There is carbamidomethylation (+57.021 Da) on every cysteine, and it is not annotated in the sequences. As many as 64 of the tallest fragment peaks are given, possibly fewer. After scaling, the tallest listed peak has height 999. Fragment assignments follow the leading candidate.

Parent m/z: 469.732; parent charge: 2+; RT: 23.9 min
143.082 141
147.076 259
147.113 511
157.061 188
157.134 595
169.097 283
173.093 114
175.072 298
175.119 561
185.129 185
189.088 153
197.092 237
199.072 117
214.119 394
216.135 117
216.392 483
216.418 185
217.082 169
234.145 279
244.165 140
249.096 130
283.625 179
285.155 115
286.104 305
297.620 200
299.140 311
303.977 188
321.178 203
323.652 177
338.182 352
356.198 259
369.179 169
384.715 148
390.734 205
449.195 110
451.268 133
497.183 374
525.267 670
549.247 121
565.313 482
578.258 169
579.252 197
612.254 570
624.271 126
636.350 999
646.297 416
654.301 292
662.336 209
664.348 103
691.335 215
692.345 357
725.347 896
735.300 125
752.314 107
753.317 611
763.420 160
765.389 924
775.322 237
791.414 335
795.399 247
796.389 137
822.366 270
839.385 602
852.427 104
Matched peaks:
y1: 147.113
b2-NH3: 197.092
b2: 214.119
y2-H2O: 216.135
y2: 234.145
b3: 285.155
y3: 321.178
y5: 525.267
y6: 654.301
y7: 725.347
b8-NH3: 775.322
y8-NH3: 822.366
y8: 839.385
Leading candidate: VNAEGFSSK [very strong, 99%]
PTMs: none
Chemical formula: C40H63N11O15
Calculated mass: 937.4505 Da
Protein's organism: Bos taurus
Order not shown by the fragments: G5-F6

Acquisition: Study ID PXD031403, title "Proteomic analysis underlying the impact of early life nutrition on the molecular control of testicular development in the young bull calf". Source organism: Bos taurus. Experimental condition: material: testes parenchyma. The proteins had been digested by trypsin. Acquired on Q Exactive with HCD.